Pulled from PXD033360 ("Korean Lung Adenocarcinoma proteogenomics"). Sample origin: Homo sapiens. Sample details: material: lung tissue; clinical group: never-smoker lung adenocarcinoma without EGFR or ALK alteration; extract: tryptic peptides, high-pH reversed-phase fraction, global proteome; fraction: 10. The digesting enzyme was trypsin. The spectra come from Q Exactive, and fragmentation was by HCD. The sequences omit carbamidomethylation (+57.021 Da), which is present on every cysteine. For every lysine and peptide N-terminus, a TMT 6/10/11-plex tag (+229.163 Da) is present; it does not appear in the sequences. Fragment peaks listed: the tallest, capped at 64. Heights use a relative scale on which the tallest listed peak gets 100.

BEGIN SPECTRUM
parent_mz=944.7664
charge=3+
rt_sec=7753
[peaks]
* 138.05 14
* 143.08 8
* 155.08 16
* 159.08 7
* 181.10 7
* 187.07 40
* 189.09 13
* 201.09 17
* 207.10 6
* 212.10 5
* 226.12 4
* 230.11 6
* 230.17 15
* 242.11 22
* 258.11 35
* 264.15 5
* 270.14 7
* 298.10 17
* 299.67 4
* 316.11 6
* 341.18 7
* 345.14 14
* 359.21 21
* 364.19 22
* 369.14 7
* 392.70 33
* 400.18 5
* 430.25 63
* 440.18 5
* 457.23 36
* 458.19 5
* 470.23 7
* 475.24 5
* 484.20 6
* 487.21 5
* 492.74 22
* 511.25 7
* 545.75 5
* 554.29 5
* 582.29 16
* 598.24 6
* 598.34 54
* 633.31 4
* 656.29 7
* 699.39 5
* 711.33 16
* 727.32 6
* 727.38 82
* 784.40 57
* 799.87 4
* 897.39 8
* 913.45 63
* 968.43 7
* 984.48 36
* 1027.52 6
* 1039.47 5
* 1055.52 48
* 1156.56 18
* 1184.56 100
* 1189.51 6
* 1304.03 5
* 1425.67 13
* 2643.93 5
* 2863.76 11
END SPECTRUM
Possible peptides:
1) EAPAEGEAAEPGSPTAAEGEAASAASSTS: probable, 90%
Elemental formula: C112[13C]4H183N30[15N]O51; Theoretical neutral mass: 2831.2784 Da; Bonds covered: 11 of 28; Organism: Homo sapiens; Measured neutral mass: 2831.277 Da; Termini: one end was not made by the enzyme; Residues the ladder does not order: P3-A4, P11-S13, P14-S27, T28-S29
Identified fragments: {"AA internal": 143.08, "PG internal": 155.08, "AS internal": 159.08, "EG internal": 187.07, "y2-18": 189.09, "AE internal": 201.09, "y2": 207.10, "AAS-18 internal": 212.10, "AAS internal": 230.11, "cleaved tag": 230.17, "PGS internal": 242.11, "AEG internal": 258.11, "PTA internal": 270.14, "EGE-18 internal": 298.10, "EGE internal": 316.11, "PTAA internal": 341.18, "b1": 359.21, "b2": 430.25, "PTAAE internal": 470.23, "PAEGE internal": 484.20, "PGSPTA internal": 511.25, "b4": 598.34, "a5": 699.39, "b5": 727.38, "b6": 784.40, "b7": 913.45, "b8": 984.48, "b9": 1055.52, "a10": 1156.56, "b10": 1184.56, "b13": 1425.67}